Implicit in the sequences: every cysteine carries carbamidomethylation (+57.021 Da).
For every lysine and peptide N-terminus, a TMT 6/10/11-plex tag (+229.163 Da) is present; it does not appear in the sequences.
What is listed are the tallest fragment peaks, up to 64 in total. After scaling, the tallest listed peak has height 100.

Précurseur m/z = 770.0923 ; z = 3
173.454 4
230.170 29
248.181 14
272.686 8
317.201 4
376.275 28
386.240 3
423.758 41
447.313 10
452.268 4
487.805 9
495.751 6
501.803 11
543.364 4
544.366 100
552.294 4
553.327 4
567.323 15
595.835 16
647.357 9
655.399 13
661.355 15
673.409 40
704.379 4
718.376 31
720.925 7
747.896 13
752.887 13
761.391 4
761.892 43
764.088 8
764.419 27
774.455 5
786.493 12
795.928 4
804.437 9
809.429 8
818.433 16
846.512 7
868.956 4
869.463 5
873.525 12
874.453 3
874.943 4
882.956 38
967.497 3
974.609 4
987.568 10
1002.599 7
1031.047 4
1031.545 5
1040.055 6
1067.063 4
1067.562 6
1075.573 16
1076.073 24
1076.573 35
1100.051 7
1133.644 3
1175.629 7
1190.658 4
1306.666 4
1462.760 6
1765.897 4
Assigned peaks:
  376.275 y(1)
  447.313 y(2)
  544.366 y(3)
  272.686 y(3)++
  673.409 y(4)
  786.493 y(5)
  873.525 y(6)
  987.568 y(7)
  1175.629 y(9)
  1306.666 y(10)
  1462.760 y(12)
  317.201 b(1)
  846.512 b(4)
  423.758 b(4)++
  452.268 b(5)++
  1002.599 b(6)
  501.803 b(6)++
  1133.644 b(7)
  567.323 b(7)++
  1190.658 b(8)
  595.835 b(8)++
  661.355 b(9)++
  718.376 b(10)++
  761.892 b(11)++
  818.433 b(12)++
  882.956 b(13)++
  655.399 y(4)-H2O
  752.887 b(11)-H2O++
  809.429 b(12)-H2O++
  974.609 a(6)
  764.088 parent-H2O+++
  764.419 parent-NH3+++
  230.170 tag ion
Possible peptides:
1. SGKDGVMGMNSIEPAK: very high
Modifications: only the fixed ones | Formula: C90[13C]12H173N22[15N]3O30S2 | Monoisotopic mass: 2307.2535 Da | Backbone bonds with an ion: 13 of 15 | Protein match: Solute carrier family 2, facilitated glucose transporter member 14 (SLC2A14, Q8TDB8) | Precursor neutral mass: 2307.255 Da | Residues whose order the peaks leave open: G2-D4

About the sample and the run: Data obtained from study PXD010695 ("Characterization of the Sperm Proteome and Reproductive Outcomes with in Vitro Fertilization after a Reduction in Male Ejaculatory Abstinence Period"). Organism of origin: Homo sapiens. Experimental condition: material: sperm from semen; clinical group: normal. Peptides were generated by digestion with trypsin. Instrument: Orbitrap Fusion (fragmentation by HCD).